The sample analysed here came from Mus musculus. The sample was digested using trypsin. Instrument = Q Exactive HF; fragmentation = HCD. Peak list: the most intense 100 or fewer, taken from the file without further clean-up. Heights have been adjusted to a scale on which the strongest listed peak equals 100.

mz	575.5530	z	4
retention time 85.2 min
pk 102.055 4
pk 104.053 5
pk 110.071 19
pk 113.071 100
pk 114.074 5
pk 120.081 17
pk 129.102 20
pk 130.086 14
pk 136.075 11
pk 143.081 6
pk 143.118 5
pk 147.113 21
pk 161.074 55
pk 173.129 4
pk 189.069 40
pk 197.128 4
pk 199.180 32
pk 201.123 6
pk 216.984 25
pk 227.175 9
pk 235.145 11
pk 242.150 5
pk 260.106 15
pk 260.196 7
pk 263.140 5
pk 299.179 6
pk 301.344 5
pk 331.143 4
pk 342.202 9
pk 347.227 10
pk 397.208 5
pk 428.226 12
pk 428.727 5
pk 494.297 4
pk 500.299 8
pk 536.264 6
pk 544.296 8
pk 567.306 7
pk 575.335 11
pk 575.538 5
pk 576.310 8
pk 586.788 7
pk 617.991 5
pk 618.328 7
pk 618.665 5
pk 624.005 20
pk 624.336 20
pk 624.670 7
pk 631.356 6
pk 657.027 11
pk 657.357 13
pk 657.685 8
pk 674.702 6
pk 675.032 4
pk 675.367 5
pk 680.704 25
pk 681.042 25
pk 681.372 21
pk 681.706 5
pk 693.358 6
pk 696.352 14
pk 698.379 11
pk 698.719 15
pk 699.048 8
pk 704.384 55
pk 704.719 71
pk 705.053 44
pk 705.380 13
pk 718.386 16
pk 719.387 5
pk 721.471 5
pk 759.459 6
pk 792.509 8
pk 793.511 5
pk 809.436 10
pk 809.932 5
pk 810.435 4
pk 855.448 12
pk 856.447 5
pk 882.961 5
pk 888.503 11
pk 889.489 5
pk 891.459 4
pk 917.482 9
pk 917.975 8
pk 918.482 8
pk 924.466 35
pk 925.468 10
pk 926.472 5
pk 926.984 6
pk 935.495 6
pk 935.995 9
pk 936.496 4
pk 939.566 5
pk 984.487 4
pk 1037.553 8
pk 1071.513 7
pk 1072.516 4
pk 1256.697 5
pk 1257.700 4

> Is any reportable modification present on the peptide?
No, nothing to report.

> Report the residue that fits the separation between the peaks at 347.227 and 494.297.
The spacing of 147.070 matches phenylalanine (F), whose residue mass is 147.068.

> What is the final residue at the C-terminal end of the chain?
Lysine, written K.

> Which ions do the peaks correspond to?
y1	147.113
y2	260.196
y3	347.227
y4	494.297
y5	631.356
y6	718.386
y7	855.448
y7++	428.226
y8	984.487
y9	1071.513
y9++	536.264
y10++	586.788
y16++	935.495
y16+++	624.005
y17+++	657.027
y18+++	680.704
y19+++	704.384
b2	189.069
b3	260.106
b4	331.143
y1-H2O	129.102
y1-NH3	130.086
y16-NH3++	926.984
a2	161.074
internal AA	143.081
internal SL-CO	173.129
internal VP	197.128
internal LI-CO	199.180
internal SL	201.123
internal LI	227.175
internal AAV	242.150
immonium E	102.055
immonium M	104.053
immonium H	110.071
immonium F	120.081
y7++ 13C	428.727
y16+++ 13C	624.336
y16+++ 13C2	624.670
y17+++ 13C	657.357
y18+++ 13C	681.042
y18+++ 13C2	681.372
y18+++ 13C3	681.706
y19+++ 13C	704.719
y19+++ 13C2	705.053
y6 13C	719.387
y7 13C	856.447
y16++ 13C	935.995
y16++ 13C2	936.496
y9 13C	1072.516

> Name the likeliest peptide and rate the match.
GMAAVPRLIAFTSEHSHFSLK [0.99]

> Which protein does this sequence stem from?
Glutamate decarboxylase 2 (Gad2, P48320), residues 266 to 286.